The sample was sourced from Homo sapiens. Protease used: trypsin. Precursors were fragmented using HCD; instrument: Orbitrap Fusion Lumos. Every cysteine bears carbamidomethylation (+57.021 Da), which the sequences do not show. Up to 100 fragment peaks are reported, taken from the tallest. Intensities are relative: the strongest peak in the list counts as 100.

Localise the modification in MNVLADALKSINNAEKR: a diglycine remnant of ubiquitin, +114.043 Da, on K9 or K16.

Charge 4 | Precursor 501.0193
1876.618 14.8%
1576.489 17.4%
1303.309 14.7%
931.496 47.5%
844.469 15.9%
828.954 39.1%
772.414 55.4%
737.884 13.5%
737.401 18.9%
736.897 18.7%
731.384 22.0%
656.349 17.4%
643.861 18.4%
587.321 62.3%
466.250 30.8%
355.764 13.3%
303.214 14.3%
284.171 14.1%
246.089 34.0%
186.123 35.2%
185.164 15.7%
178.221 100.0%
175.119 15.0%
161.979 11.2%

y8 2+ at 466.250, y7 at 844.469 and y8 at 931.496: consistent with K9, not with K16. Site assignment: K9 (MNVLADALK(+114.04)SINNAEKR).

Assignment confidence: very high
Labelled peaks: [(587.321, "y9 2+"), (772.414, "y13 2+"), (931.496, "y8"), (828.954, "y14 2+"), (246.089, "b2"), (466.250, "y8 2+"), (731.384, "y6"), (737.401, "y12 2+ 13C"), (736.897, "y12 2+"), (643.861, "y10 2+"), (844.469, "y7"), (175.119, "y1"), (303.214, "y2")]